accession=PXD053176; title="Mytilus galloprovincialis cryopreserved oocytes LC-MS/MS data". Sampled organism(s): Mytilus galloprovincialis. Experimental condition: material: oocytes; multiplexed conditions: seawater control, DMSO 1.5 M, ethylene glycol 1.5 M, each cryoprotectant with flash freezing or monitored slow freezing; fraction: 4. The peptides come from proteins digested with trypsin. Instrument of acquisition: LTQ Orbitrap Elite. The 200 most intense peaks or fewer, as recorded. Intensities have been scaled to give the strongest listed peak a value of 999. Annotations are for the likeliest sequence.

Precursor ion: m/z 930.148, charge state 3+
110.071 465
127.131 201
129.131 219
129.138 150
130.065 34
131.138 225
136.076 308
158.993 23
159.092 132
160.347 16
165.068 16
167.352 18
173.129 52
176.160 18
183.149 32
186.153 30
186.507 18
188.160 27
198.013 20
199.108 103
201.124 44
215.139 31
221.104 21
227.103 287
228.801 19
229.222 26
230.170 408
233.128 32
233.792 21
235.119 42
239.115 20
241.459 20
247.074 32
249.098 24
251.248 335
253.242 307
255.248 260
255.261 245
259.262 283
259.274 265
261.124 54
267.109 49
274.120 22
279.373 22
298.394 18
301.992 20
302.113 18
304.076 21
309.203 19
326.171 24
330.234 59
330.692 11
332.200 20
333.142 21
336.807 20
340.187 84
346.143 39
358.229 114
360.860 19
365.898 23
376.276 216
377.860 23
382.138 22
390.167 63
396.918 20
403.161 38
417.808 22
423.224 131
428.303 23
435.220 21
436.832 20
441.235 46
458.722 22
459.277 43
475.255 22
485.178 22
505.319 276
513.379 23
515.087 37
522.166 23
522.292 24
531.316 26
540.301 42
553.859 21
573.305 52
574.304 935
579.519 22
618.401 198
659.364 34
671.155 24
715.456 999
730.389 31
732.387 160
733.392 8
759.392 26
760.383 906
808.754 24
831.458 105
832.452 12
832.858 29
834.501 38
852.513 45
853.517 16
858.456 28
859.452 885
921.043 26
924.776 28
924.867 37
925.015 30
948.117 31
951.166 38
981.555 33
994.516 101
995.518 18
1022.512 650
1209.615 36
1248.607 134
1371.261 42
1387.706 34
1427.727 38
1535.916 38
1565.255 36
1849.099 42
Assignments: 376.276 y1 +K(tmt), 505.319 y2 +E, 618.401 y3 +L, 715.456 y4 +P, 852.513 y5 +H, 981.555 y6 +E, 358.229 b1 +(tmt)-Q, 459.277 b2 +T, 574.304 b3 +D, 760.383 b4 +W, 859.452 b5 +V, 1022.512 b6 +Y, 1248.607 b8 +PE, 834.501 y5-H2O, 1209.615 y8-H2O, 330.234 a1, 732.387 a4, 831.458 a5, 994.516 a6, 173.129 TV-CO internal, 199.108 PE-CO internal, 201.124 TV internal, 215.139 IT internal, 227.103 PE internal, 233.128 YP-CO internal, 235.119 HP internal, 239.115 EH-CO internal, 247.074 MD internal, 249.098 EH-H2O internal, 261.124 YP internal, 267.109 EH internal, 274.120 DW-CO internal, 302.113 DW internal, 340.187 PEI internal, 346.143 VMD internal, 382.138 DEH internal, 390.167 YPE internal, 403.161 TDW internal, 441.235 PEIT internal, 540.301 PEITV internal, 110.071 imm(H), 136.076 imm(Y), 159.092 imm(W), 230.170 tag ion, 127.131 reporter, 129.131 reporter, 129.138 reporter, 131.138 reporter, 733.392 a4 13C, 853.517 y5 13C, 995.518 a6 13C
Sequence: (tmt)-QTDWVYPEITVMDEHPLEK(tmt) (almost certain)
PTMs: a TMT 6/10/11-plex tag on the N-terminus and a TMT 6/10/11-plex tag on K19 | Chemical formula: C121[13C]8H196N26[15N]2O38S | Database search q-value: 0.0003 | Protein: Complex I-49kD (MGAL_10B067506, A0A8B6F6I0) | Residues: 63-81 | Measured neutral mass: 2787.422 Da